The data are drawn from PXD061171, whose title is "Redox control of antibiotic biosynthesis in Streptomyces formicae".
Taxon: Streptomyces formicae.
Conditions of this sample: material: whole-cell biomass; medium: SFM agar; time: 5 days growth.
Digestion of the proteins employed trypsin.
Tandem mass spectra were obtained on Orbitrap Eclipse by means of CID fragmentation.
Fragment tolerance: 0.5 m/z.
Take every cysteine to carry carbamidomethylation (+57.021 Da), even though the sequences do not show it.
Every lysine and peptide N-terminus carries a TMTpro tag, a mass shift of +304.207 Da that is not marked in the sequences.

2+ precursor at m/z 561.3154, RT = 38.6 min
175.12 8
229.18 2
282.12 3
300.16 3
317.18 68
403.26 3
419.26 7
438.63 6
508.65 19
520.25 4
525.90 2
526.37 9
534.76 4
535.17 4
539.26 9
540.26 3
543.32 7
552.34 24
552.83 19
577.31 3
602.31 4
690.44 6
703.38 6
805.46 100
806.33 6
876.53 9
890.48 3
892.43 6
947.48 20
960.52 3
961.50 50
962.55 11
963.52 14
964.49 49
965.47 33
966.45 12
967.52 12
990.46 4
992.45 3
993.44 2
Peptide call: NTGLDAAR [0.99]
Modified residues: only the fixed ones
Calculated monoisotopic mass: 1120.6161 Da
Error: +0.1 ppm
Bond coverage: 7 of 7
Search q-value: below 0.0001
Neutral mass: 1120.616 Da
Order not shown by the fragments: none
Ion assignments: 175.12 [y1], 229.18 [y2-NH3], 300.16 [y3-NH3], 317.18 [y3], 419.26 [b1], 520.25 [b2], 552.34 [prec-H2O++], 577.31 [b3], 602.31 [y6], 690.44 [b4], 703.38 [y7], 805.46 [b5], 806.33 [b5 M+1], 876.53 [b6], 947.48 [b7]